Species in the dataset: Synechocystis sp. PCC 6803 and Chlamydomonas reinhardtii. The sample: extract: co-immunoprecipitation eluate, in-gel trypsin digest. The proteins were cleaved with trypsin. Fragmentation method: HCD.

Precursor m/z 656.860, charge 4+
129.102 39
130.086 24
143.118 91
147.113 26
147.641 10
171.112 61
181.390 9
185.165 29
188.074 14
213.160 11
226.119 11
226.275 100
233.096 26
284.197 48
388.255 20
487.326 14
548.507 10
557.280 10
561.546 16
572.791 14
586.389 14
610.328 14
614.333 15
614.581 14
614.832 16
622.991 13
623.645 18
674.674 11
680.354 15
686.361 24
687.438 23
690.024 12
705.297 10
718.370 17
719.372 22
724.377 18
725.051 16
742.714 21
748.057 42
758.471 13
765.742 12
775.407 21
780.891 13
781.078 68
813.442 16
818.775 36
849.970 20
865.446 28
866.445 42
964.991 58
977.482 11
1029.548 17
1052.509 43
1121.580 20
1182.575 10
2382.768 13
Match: AVIVANKDDGSSVRPYGHATVVGLAK
Certainty: almost certain
Elemental formula: C115H190N34O36; Theoretical neutral mass: 2623.4082 Da; Matched intensity: 59%; Bond coverage: 14 of 25; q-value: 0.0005; From protein: 60S ribosomal protein L27 (CHLRE_17g701650v5, A8IQC1); Residues: 23-48; Organism: Chlamydomonas reinhardtii; Precursor neutral mass: 2623.411 Da
Peaks accounted for:
| m/z | ion |
|---|---|
| 147.113 | y1 |
| 388.255 | y4 |
| 487.326 | y5 |
| 586.389 | y6 |
| 687.438 | y7 |
| 758.471 | y8 |
| 849.970 | y17(2+) |
| 964.991 | y19(2+) |
| 686.361 | y20(3+) |
| 724.377 | y21(3+) |
| 1121.580 | y22(2+) |
| 748.057 | y22(3+) |
| 781.078 | y23(3+) |
| 818.775 | y24(3+) |
| 614.333 | y24(4+) |
| 171.112 | b2 |
| 284.197 | b3 |
| 865.446 | b17(2+) |
| 622.991 | b18(3+) |
| 680.354 | b20(3+) |
| 129.102 | y1-18 |
| 130.086 | y1-17 |
| 143.118 | a2 |
| 185.165 | int(VI-28) |
| 213.160 | int(VI) |
| 614.581 | y24(4+) 13C |
| 614.832 | y24(4+) 13C2 |